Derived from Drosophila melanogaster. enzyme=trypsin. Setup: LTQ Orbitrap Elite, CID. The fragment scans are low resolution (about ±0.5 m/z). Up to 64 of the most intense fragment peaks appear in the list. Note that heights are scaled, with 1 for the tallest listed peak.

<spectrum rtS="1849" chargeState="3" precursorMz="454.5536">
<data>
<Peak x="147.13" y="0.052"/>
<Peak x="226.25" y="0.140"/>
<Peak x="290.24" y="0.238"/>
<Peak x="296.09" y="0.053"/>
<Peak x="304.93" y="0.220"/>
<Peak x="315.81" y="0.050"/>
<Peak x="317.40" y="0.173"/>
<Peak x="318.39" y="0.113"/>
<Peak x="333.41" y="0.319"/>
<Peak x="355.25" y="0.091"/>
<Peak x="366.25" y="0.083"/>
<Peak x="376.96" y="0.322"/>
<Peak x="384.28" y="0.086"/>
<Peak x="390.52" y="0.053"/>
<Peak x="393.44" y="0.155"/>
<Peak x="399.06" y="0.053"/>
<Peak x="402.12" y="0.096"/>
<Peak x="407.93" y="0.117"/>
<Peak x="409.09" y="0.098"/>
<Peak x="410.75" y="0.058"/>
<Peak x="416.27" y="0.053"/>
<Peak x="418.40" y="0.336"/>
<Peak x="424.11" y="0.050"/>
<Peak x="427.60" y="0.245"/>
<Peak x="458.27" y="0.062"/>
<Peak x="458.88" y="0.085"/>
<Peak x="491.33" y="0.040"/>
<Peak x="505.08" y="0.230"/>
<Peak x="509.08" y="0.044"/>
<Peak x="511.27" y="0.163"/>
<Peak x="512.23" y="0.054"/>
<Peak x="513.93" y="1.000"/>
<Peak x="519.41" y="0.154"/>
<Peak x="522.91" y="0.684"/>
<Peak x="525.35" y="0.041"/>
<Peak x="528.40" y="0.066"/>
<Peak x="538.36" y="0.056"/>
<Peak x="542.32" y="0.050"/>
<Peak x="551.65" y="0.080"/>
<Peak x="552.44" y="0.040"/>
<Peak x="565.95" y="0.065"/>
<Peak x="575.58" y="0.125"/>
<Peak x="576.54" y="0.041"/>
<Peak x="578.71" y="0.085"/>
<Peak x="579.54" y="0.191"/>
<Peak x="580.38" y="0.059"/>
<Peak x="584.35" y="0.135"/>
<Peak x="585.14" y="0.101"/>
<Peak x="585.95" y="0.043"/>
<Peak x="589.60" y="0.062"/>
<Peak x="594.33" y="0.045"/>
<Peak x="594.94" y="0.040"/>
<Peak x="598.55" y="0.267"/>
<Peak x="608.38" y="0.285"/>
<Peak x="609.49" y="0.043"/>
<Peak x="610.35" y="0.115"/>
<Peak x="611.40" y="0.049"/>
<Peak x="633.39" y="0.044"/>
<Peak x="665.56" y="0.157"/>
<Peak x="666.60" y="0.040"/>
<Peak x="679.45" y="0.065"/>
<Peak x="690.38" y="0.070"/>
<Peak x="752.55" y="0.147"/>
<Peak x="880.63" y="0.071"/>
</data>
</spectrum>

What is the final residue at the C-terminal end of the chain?
Lysine, K.

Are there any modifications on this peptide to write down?
Yes. On the peptide: carbamidomethylation on the N-terminus and oxidation on M1.

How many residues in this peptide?
Peptide length = 12 residues.

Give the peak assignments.
513.93 → y10-18(2+)
522.91 → y10(2+)
376.96 → y8(2+)
333.41 → y7(2+)
608.38 → y6 or b11(2+)
290.24 → a2
304.93 → y6(2+)
579.54 → y11(2+)
317.40 → y3
511.27 → y5
665.56 → y7
752.55 → y8
610.35 → b4
679.45 → b5-18
458.27 → y9(2+)
512.23 → y5 M+1
147.13 → y1
611.40 → b4 M+1
666.60 → y7 M+1

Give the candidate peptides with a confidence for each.
(+57.02)-M(+15.99)LEYSGPGHGIK (confidence 90%)

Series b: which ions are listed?
b4.

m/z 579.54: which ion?
You are looking at y11(2+) at m/z 579.54, which corresponds to the last 11 residues (LEYSGPGHGIK), charge 2+.